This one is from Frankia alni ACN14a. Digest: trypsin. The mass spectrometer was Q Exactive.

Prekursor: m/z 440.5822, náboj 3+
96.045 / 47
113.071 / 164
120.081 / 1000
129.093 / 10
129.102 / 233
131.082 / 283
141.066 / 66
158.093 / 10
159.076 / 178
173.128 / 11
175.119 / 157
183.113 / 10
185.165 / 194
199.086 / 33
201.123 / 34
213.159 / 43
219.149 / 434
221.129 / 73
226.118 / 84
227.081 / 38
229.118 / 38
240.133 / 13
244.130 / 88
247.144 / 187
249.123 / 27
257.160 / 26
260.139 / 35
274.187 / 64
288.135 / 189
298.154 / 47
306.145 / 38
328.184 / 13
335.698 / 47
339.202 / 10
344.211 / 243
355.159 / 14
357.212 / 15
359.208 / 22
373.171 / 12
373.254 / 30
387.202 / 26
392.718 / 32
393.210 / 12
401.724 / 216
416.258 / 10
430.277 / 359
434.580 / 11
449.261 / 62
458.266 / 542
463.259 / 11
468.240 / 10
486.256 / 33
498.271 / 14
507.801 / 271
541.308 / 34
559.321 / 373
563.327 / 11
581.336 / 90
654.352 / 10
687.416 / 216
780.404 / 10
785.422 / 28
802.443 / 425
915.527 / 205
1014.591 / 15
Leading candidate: GTFVIDKEGVVR
Reliability: firm
Runners-up: none close
Modifications: none
Monoisotopic mass: 1318.7245 Da
Precursor mass error: +0.2 ppm
Bond coverage: 10 of 11
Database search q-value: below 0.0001
Peak annotations: 120.081 = immonium F; 131.082 = a(2); 141.066 = b(2)-18; 158.093 = y(1)-17; 159.076 = b(2); 175.119 = y(1); 185.165 = internal VI-28; 201.123 = internal ID-28; 213.159 = internal VI; 219.149 = internal FV-28; 221.129 = internal TF-28; 229.118 = internal ID; 244.130 = internal DK; 247.144 = internal FV; 249.123 = internal TF; 257.160 = y(2)-17; 274.187 = y(2); 288.135 = b(3)-18; 306.145 = b(3); 328.184 = internal VID; 335.698 = y(6)-17^2+; 344.211 = y(6)^2+; 355.159 = internal DKE-18; 357.212 = internal IDK; 373.171 = internal DKE; 373.254 = y(3); 387.202 = b(4)-18; 392.718 = y(7)-18^2+; 393.210 = y(7)-17^2+; 401.724 = y(7)^2+; 430.277 = y(4); 434.580 = parent-18^3+; 449.261 = y(8)-18^2+; 458.266 = y(8)^2+; 486.256 = internal IDKE; 507.801 = y(9)^2+; 541.308 = y(5)-18; 559.321 = y(5); 581.336 = y(10)^2+; 687.416 = y(6); 785.422 = y(7)-17; 802.443 = y(7); 915.527 = y(8); 1014.591 = y(9)